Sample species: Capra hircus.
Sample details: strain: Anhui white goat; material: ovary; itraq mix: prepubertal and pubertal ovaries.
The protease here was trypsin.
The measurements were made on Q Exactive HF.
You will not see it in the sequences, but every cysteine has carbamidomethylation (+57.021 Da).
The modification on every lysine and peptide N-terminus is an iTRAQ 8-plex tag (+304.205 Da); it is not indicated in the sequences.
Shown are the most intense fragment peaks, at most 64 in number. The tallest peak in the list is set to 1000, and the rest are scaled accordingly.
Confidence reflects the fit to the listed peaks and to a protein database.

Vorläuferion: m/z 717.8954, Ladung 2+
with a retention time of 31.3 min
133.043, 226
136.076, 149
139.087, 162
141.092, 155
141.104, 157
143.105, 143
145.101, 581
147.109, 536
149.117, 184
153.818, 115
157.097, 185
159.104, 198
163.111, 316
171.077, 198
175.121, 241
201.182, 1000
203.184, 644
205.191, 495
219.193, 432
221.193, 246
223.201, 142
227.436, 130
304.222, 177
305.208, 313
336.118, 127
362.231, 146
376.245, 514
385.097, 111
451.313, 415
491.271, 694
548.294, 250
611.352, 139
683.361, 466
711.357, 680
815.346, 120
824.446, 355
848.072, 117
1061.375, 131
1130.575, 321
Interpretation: ADGYLCK
Probability correct: 98%
Modifications: only the fixed ones
Formula: C49[13C]14H103N15[15N]2O18S
Error: -2.5 ppm
Share of listed intensity explained: 37%
Backbone bonds with an ion: 6 of 6
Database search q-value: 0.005
Measured neutral mass: 1433.776 Da
Order not shown by the fragments: none
Annotation: 133.043: C(cam) immonium, 136.076: Y immonium, 305.208: intact tag, 336.118: internal DGY, 376.245: b1, 451.313: y1, 491.271: b2, 548.294: b3, 611.352: y2, 683.361: a4, 711.357: b4, 824.446: b5